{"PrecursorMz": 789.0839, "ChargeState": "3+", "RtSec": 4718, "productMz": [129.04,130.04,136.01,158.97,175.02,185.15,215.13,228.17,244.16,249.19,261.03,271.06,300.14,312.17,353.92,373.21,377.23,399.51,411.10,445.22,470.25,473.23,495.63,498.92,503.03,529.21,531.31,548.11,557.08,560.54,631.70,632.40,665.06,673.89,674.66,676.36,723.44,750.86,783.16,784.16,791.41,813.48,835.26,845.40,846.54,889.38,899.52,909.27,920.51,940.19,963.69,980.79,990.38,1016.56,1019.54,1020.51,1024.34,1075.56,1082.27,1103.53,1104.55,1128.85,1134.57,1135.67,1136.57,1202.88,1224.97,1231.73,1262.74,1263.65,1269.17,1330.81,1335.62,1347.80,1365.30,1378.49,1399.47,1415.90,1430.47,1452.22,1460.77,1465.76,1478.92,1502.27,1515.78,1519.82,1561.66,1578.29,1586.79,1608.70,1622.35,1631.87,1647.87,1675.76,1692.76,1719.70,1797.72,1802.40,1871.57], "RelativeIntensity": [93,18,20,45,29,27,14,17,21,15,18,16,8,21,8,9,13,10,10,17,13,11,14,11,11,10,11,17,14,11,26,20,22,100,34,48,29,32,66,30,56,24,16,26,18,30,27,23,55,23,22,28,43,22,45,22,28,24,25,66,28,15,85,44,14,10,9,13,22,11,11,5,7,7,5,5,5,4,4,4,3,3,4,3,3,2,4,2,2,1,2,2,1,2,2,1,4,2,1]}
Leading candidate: DSSSTGRVVTLKDVEDGAFLLR
Conf.: 99%
Modifications: none
Matched intensity: 51%
Bond coverage: 12 of 21
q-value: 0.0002
Residues whose order the peaks leave open: T5-V9, G17-A18, F19-R22
Ion assignments: 673.89 b13++, 1134.57 y10, 1103.53 b11, 783.16 precursor-H2O+++, 791.41 y7, 920.51 y8, 676.36 y6, 1019.54 y9, 1135.67 y10 M+1, 990.38 b10, 750.86 y21+++, 889.38 b9, 723.44 b14++, 175.02 y1 or a2, 1104.55 b11 M+1, 631.70 y11++, 845.40 b16++, 1082.27 y20++, 909.27 b18++, 1262.74 y11, 1020.51 y9 M+1, 445.22 b9++, 271.06 y2-NH3, 495.63 b10++, 377.23 b4, 1231.73 b12, 1263.65 y11 M+1, 531.31 y4-NH3

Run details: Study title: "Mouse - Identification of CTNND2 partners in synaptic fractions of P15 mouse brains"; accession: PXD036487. The sample comes from Mus musculus. Experimental condition: strain: Swiss; material: brain synaptic membrane fraction; time: postnatal day 15. Proteins were proteolysed with trypsin. Precursors were fragmented using HCD; instrument: Orbitrap Fusion. Expect fragment mass errors of up to 0.5 m/z.